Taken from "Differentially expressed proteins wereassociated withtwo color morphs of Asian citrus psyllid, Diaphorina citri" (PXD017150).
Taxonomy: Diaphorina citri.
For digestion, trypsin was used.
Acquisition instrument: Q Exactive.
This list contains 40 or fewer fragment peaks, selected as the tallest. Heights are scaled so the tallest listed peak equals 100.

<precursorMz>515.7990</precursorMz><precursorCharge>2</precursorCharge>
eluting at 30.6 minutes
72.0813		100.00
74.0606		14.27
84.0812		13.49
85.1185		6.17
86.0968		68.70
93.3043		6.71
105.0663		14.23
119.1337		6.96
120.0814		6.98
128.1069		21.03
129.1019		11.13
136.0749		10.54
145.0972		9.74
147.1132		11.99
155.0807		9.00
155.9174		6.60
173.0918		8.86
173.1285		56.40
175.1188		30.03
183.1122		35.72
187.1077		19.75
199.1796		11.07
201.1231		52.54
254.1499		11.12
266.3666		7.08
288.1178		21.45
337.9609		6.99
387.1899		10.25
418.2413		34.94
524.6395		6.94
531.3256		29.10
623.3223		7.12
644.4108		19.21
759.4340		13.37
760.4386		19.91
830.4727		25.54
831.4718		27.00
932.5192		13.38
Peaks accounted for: {"y1": 175.1188, "y4": 418.2413, "y5": 531.3256, "y6": 644.4108, "y7": 759.4340, "y8": 830.4727, "b2": 201.1231, "b4": 387.1899, "b2-H2O": 183.1122, "b3-H2O": 254.1499, "a2": 173.1285, "TA-CO internal": 145.0972, "TA-H2O internal": 155.0807, "TA internal": 173.0918, "TAD internal": 288.1178, "imm. V": 72.0813, "imm. T": 74.0606, "imm. L/I": 86.0968, "y8 M+1": 831.4718}
Best hit: VTADLITAAR
Confidence: high
Modified residues: none
Calculated monoisotopic mass: 1029.5819 Da
Precursor mass error: +1.5 ppm
Backbone bonds with an ion: 6 of 9
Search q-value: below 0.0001
Species: Diaphorina citri
Precursor neutral mass: 1029.583 Da